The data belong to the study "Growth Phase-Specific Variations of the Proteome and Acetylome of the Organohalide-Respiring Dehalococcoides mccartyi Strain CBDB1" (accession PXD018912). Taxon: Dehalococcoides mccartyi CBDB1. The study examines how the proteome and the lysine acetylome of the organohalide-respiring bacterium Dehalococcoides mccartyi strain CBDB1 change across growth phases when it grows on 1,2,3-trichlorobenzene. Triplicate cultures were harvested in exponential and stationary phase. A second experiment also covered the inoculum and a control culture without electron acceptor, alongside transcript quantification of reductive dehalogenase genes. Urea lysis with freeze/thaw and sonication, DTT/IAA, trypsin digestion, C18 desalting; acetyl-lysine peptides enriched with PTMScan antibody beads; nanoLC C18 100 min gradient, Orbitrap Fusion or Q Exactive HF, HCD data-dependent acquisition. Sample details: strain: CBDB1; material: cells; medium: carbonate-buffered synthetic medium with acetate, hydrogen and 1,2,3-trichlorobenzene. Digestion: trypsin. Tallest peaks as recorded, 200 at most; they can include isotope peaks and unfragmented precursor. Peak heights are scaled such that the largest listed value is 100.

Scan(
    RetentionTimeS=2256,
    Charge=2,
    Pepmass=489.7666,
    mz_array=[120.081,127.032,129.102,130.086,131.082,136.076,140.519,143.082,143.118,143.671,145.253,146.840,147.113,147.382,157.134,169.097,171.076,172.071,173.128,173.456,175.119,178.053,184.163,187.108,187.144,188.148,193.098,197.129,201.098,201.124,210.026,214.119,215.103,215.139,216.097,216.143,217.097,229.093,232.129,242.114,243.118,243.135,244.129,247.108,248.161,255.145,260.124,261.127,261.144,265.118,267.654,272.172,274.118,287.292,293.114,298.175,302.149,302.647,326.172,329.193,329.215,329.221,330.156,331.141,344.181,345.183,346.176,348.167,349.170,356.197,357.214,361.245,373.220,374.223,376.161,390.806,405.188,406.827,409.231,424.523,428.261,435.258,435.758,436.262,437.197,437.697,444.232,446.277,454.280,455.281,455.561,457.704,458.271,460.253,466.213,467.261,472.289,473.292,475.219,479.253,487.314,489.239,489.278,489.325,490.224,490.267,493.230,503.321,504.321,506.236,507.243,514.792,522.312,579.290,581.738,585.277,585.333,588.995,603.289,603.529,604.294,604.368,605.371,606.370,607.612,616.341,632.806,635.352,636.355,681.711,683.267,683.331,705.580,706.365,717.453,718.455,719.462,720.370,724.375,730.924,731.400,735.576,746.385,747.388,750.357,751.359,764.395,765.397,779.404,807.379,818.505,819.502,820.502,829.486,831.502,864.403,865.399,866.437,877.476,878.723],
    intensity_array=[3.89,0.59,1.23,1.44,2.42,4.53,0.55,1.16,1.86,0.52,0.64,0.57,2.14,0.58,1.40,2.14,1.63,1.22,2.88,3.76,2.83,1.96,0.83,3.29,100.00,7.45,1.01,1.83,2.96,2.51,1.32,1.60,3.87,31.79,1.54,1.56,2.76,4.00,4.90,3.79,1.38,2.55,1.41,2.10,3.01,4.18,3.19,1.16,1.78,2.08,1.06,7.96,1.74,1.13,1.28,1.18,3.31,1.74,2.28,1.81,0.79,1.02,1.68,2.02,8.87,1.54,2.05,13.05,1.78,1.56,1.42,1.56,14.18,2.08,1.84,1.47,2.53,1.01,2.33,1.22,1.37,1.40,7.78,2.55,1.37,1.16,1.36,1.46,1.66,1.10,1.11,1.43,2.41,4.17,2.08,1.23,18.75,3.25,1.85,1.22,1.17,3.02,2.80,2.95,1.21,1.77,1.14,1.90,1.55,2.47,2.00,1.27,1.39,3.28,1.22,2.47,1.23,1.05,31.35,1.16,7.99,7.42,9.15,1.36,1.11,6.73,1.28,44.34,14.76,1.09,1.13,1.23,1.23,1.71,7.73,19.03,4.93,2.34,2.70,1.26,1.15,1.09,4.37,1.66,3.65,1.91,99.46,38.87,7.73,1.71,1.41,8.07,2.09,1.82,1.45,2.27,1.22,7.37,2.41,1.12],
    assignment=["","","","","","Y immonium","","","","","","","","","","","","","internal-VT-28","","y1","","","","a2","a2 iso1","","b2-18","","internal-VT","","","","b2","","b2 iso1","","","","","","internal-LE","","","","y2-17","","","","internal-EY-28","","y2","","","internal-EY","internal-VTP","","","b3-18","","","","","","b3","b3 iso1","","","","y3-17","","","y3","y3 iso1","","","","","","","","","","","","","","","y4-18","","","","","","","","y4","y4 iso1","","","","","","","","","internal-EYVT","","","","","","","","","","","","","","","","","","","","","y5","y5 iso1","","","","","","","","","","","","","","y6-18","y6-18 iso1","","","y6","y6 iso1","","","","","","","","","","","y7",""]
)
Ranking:
  TLEYVTPR, 0.99
Mods: none
Calculated mass: 977.5182 Da
Explained intensity: 56%
From protein: 3-isopropylmalate dehydratase large subunit (leuC, A0A916KMC5)
Taxon: Dehalococcoides mccartyi
Measured neutral mass: 977.519 Da
Order not fixed by the main ion series: none